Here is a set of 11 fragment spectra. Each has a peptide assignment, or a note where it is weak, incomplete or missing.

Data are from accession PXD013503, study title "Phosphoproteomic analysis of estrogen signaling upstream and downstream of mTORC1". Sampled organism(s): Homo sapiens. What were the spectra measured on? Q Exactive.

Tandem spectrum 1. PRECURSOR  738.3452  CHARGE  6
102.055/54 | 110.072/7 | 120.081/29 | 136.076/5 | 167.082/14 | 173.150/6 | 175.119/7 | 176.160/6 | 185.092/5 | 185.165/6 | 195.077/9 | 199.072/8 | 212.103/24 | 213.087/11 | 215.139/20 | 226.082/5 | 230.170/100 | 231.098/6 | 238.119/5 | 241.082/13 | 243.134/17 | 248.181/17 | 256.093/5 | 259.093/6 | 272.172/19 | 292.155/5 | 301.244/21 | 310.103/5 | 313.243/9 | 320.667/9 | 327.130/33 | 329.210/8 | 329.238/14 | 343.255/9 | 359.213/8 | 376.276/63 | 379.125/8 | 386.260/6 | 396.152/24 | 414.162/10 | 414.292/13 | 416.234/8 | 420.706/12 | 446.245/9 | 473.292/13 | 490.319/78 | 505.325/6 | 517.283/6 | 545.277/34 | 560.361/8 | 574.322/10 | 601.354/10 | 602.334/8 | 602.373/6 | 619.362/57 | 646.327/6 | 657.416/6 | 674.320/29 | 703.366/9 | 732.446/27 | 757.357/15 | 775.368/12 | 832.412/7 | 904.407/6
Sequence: no confident match

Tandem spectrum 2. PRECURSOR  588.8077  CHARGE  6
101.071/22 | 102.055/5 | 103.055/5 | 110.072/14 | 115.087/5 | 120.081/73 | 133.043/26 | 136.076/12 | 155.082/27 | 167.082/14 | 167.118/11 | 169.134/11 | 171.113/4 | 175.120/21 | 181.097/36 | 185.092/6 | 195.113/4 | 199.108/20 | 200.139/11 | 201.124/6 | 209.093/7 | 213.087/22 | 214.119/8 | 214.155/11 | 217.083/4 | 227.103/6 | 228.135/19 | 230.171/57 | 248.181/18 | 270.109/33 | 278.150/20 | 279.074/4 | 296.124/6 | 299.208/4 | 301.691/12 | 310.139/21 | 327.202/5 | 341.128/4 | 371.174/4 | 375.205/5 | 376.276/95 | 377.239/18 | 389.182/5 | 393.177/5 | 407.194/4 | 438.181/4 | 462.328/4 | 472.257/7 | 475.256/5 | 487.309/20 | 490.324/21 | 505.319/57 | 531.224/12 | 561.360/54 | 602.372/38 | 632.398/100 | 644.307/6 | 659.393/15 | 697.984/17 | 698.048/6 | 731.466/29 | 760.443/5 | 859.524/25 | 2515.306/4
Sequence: unknown

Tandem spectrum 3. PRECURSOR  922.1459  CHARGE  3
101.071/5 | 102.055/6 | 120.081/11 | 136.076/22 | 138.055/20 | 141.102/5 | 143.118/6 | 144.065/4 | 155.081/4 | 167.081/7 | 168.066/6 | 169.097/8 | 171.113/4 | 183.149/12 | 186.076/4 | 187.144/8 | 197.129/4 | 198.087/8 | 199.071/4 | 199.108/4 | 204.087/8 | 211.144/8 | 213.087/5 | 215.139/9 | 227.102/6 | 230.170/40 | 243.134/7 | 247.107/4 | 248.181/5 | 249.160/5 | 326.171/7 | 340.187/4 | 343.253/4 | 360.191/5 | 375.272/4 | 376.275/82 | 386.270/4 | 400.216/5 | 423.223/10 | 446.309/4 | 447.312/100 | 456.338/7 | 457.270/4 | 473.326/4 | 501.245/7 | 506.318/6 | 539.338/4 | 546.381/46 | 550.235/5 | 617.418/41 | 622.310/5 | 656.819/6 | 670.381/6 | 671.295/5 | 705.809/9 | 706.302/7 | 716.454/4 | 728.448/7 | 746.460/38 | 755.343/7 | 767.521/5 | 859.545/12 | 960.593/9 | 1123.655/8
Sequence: unknown

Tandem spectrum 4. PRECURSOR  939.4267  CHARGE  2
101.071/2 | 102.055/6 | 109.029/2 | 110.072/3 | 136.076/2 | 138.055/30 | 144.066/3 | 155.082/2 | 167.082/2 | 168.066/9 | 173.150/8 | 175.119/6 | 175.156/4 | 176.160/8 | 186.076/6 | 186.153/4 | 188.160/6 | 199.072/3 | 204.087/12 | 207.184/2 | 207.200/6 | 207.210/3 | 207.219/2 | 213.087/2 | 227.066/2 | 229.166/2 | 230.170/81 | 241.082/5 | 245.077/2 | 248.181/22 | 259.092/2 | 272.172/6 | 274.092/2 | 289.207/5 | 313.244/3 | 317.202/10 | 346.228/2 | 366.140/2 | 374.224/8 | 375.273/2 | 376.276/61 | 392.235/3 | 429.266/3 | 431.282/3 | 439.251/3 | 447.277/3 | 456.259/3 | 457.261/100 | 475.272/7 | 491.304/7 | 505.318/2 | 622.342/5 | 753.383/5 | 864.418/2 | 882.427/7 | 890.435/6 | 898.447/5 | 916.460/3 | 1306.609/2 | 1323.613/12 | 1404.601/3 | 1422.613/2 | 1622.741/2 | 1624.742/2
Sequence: [TMT6plex]-SGT[Phospho]PTQDEMMDK[TMT6plex], fairly confident, 95%; alternatively [TMT6plex]-SGTPT[Phospho]QDEMMDK[TMT6plex], doubtful, 5%
Ion assignments for the leading candidate:
mz,ion
376.276,y1
491.304,y2
622.342,y3
753.383,y4
882.427,y5
1323.613,y9
317.202,b1
374.224,b2
864.418,y5-H2O
457.261,b3-H3PO4
898.447,b7-H3PO4
1404.601,b11-H3PO4
289.207,a1
346.228,a2
890.435,prec-H3PO4^2
227.066,internal DE-H2O
245.077,internal DE
101.071,Q immonium
102.055,E immonium
230.170,intact tag

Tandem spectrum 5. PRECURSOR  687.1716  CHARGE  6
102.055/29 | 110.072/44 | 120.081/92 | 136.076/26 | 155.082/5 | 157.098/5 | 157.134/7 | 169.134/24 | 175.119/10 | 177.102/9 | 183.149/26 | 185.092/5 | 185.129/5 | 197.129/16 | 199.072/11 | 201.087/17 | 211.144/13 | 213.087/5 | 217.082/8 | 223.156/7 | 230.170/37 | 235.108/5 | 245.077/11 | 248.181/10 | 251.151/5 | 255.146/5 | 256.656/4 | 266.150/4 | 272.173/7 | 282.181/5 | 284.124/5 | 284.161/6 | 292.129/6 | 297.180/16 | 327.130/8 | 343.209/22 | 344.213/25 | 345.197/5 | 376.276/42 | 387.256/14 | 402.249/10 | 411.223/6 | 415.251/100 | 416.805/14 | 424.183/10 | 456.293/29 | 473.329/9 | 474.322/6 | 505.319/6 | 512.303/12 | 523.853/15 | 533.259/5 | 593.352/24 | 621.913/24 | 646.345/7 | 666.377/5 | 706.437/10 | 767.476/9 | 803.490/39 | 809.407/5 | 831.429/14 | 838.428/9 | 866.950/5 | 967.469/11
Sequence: none found

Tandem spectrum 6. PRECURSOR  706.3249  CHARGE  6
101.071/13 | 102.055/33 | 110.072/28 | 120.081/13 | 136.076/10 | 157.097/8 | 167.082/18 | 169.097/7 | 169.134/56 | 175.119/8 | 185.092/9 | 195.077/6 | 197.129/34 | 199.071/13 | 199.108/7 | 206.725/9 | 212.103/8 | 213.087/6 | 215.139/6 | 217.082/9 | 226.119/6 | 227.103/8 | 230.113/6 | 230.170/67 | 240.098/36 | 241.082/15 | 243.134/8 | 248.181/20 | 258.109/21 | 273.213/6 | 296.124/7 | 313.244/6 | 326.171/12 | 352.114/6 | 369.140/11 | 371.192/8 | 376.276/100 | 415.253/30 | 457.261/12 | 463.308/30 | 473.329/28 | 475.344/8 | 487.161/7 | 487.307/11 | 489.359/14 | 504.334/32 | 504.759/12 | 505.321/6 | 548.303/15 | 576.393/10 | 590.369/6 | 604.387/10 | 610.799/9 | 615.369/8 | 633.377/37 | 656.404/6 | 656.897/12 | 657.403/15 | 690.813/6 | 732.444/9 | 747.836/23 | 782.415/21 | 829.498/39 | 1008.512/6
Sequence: unassigned

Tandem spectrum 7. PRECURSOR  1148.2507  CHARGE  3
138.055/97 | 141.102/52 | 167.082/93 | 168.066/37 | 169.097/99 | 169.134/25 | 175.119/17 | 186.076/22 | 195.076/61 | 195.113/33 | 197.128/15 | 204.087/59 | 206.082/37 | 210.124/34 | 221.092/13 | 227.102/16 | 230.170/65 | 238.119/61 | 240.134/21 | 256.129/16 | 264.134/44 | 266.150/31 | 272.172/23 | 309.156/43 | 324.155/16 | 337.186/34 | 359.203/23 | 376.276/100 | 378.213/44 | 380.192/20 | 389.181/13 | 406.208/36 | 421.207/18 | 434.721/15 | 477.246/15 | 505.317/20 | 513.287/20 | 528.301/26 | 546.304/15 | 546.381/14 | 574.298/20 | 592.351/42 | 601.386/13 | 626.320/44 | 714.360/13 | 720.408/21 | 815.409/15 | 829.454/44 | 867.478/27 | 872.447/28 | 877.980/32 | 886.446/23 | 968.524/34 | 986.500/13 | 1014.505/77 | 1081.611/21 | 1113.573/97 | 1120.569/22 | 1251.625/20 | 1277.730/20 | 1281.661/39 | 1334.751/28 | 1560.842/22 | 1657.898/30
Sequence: [TMT6plex]-GPEGGSTAQVPAPAAS[Phospho]PPPEGPVLTFQSEK[TMT6plex] picked at isotope +1, confident, 99%
Ion assignments:
mz,ion
376.276,y1
505.317,y2
592.351,y3
720.408,y4
867.478,y5
968.524,y6
1081.611,y7
1277.730,y9
1334.751,y10
1560.842,y12
1657.898,y13
829.454,y13^2
877.980,y14^2
513.287,b3
714.360,b6
815.409,b7
886.446,b8
1014.505,b9
1113.573,b10
1281.661,b12
986.500,a9
240.134,internal APA
266.150,internal PAP
324.155,internal PPE
337.186,internal PAPA
421.207,internal PPPE
230.170,intact tag

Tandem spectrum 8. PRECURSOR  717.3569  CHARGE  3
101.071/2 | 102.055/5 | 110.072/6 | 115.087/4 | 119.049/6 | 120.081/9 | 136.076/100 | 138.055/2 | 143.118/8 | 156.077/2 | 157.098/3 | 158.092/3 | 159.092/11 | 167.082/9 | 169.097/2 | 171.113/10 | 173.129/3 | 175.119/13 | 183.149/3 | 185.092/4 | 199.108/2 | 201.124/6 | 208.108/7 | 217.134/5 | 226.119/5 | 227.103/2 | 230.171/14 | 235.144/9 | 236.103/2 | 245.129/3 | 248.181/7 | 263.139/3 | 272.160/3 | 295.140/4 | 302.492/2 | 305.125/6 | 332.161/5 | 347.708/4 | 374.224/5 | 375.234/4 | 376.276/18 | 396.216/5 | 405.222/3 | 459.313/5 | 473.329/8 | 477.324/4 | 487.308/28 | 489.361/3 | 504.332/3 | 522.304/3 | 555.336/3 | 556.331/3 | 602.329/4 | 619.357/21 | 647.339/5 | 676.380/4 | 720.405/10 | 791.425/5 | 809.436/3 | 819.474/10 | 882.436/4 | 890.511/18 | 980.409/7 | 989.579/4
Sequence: [TMT6plex]-SGLC[Carbamidomethyl]S[Phospho]PSYVAVTPFSLR, fairly confident, 90%; alternatively [TMT6plex]-SGLC[Carbamidomethyl]SPS[Phospho]YVAVTPFSLR, doubtful, 5%
Ion assignments for the leading candidate:
mz,ion
175.119,y1
375.234,y3
522.304,y4
619.357,y5
720.405,y6
819.474,y7
890.511,y8
989.579,y9
374.224,b2
487.308,b3
647.339,b4
158.092,y1-NH3
602.329,y5-NH3
980.409,b7-H2O
459.313,a3
143.118,internal GL-CO
157.098,internal PS-CO
167.082,internal PS-H2O
171.113,internal GL
173.129,internal VT-CO
185.092,internal PS
199.108,internal TP
201.124,internal VT
217.134,internal PF-CO
235.144,internal YV-CO
245.129,internal PF
263.139,internal YV
272.160,internal AVT
332.161,internal PFS
120.081,F immonium
136.076,Y immonium
230.171,intact tag

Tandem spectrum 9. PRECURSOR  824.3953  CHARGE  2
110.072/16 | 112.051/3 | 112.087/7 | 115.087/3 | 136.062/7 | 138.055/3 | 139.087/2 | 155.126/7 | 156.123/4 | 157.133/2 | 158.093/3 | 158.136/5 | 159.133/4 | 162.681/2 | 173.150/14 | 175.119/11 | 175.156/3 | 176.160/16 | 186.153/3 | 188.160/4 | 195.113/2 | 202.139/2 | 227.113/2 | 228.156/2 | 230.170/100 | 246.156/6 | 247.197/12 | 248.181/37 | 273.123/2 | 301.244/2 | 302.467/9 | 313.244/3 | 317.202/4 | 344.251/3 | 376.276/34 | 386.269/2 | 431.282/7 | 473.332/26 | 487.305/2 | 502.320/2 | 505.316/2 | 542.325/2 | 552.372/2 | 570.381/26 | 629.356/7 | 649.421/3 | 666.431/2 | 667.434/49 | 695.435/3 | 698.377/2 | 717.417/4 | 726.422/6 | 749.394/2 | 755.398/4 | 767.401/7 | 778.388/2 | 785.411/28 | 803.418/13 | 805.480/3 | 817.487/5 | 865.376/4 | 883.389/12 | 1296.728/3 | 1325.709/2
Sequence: [TMT6plex]-SRS[Phospho]SSS[Phospho]PPPK[TMT6plex], tentative, 40%; alternatively [TMT6plex]-SRSS[Phospho]SS[Phospho]PPPK[TMT6plex], doubtful, 30%; alternatively [TMT6plex]-SRSSS[Phospho]S[Phospho]PPPK[TMT6plex], doubtful, 15%; alternatively [TMT6plex]-S[Phospho]RSSSS[Phospho]PPPK[TMT6plex], doubtful, 5%
Ion assignments for the leading candidate:
mz,ion
376.276,y1
473.332,y2
570.381,y3
667.434,y4
317.202,b1
552.372,y3-H2O
649.421,y4-H2O
542.325,b3-H3PO4
629.356,b4-H3PO4
883.389,b6-H3PO4
112.087,R-NH3 immonium
230.170,intact tag

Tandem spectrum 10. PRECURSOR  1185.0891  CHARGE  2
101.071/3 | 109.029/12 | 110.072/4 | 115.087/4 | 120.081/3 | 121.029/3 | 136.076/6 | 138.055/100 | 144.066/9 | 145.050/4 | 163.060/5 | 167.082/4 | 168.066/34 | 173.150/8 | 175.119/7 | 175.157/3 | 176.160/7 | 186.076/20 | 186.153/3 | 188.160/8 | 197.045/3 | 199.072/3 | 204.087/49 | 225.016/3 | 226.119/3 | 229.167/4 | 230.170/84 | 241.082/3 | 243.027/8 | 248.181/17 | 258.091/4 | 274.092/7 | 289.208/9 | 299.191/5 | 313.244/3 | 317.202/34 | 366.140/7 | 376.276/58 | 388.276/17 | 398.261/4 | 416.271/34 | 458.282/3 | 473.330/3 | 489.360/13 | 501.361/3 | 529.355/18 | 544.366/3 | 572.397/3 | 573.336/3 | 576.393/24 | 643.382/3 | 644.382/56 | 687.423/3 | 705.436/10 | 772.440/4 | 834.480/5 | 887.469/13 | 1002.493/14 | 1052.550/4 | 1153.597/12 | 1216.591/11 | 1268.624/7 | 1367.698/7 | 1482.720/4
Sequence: [TMT6plex]-SVLDQDDVDTSMEESLK[TMT6plex], confident, 99%
Ion assignments:
mz,ion
376.276,y1
489.360,y2
576.393,y3
705.436,y4
834.480,y5
1052.550,y7
1153.597,y8
1268.624,y9
1367.698,y10
1482.720,y11
317.202,b1
416.271,b2
529.355,b3
644.382,b4
772.440,b5
887.469,b6
1002.493,b7
1216.591,b9
687.423,y4-H2O
398.261,b2-H2O
289.208,a1
388.276,a2
501.361,a3
101.071,Q immonium
230.170,intact tag

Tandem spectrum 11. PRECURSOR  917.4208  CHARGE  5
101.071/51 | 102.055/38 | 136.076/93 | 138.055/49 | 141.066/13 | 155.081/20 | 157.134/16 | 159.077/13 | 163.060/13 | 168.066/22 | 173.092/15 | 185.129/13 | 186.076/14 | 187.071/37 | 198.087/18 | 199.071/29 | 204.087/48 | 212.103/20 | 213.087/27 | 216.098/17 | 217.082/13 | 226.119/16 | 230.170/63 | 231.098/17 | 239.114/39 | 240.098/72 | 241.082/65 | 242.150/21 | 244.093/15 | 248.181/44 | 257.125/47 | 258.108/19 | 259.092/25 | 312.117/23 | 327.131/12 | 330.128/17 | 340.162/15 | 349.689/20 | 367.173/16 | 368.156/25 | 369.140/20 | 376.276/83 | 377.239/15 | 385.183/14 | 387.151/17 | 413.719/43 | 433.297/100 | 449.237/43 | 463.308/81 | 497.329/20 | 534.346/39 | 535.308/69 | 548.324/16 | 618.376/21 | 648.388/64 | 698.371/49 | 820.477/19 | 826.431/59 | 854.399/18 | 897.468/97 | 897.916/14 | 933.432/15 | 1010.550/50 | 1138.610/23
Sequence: not identified